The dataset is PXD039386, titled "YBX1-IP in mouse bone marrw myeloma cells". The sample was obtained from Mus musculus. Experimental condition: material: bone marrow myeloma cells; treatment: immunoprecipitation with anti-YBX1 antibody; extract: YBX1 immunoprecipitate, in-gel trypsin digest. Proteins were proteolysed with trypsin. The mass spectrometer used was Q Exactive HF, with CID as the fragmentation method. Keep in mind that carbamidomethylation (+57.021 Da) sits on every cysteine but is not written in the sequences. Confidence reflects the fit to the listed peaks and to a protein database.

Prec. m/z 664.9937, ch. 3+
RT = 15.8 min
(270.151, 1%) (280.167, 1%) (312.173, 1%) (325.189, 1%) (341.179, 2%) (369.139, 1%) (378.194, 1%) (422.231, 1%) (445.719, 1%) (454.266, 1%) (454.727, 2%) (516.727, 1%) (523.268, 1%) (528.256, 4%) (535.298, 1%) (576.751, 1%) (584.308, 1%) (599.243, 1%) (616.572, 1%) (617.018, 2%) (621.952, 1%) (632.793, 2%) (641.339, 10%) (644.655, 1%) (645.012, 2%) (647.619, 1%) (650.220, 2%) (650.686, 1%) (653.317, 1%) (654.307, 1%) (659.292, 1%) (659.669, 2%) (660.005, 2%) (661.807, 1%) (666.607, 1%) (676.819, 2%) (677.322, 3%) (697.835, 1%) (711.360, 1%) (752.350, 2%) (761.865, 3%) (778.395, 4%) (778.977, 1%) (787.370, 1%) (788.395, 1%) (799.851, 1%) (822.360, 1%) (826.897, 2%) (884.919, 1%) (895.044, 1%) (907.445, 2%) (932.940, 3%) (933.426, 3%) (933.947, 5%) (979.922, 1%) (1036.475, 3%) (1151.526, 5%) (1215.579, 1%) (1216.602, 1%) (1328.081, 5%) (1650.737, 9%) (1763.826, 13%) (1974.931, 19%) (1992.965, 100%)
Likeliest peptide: KTIEEQLDEEHLESHR
Conf.: 99%
Mods: none | Formula: C83H133N25O32 | Error: +2.2 ppm | Source protein: PALM2-AKAP2 fusion protein (Pakap, O54931) | Residues: 444-459 | Species: Mus musculus | Precursor neutral mass: 1991.959 Da | Stretches of unproven order: E4-Q6, E13-S14, H15-R16
Explained peaks:
mz,ion
312.17,y(2)
528.26,y(4)
641.34,y(5)
778.40,y(6)
907.45,y(7)
1036.48,y(8)
1151.53,y(9)
632.79,y(10) 2+
1650.74,y(13)
1763.83,y(14)
932.94,y(15) 2+
1215.58,b(10)
676.82,b(11) 2+
752.35,y(12)-H2O 2+
454.27,b(4)-H2O
711.36,b(6)-H2O
1992.97,prec
677.32,b(11) 2+ iso1